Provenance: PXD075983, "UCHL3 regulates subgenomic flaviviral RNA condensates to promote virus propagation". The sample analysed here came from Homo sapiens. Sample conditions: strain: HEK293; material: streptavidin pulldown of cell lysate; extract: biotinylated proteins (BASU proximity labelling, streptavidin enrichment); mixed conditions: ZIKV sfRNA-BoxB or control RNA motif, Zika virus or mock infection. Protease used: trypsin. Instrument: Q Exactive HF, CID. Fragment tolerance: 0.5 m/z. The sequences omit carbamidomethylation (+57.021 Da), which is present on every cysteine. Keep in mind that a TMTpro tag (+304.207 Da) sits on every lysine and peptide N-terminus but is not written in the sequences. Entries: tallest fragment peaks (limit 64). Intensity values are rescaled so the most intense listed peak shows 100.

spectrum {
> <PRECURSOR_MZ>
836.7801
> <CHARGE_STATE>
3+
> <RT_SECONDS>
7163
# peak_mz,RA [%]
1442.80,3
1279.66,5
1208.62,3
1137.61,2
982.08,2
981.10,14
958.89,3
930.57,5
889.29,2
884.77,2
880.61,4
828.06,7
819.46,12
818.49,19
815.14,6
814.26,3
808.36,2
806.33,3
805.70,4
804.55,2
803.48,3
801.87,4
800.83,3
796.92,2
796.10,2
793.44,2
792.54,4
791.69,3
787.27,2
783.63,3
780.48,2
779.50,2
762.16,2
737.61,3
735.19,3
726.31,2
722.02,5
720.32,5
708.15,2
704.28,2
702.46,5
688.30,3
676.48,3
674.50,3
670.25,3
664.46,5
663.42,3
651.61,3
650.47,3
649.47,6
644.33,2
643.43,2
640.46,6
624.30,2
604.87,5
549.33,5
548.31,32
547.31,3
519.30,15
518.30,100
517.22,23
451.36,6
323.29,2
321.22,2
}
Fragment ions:
mz,ion
451.36,y1 +K
548.31,y2 +P
649.47,y3 +T
720.32,y4 +A
880.61,y5 +C
1137.61,b8
1208.62,b9 +A
604.87,b9++
1279.66,b10 +A
640.46,b10++
1442.80,b11 +Y
722.02,b11++
779.50,b12++ +D
930.57,b15++ +ACA
981.10,b16++ +T
702.46,y4-H2O
549.33,y2 isotope
650.47,y3 isotope
Assignment: YSTPASLLAAYDACATPK 90%
PTMs: only the fixed ones
Monoisotopic mass: 2507.3227 Da
Share of listed intensity explained: 29%
Protein: Structure-specific endonuclease subunit MUS81 (MUS81, Q96NY9)
Taxon: Homo sapiens
Measured neutral mass: 2507.318 Da
Stretches of unproven order: Y1-L8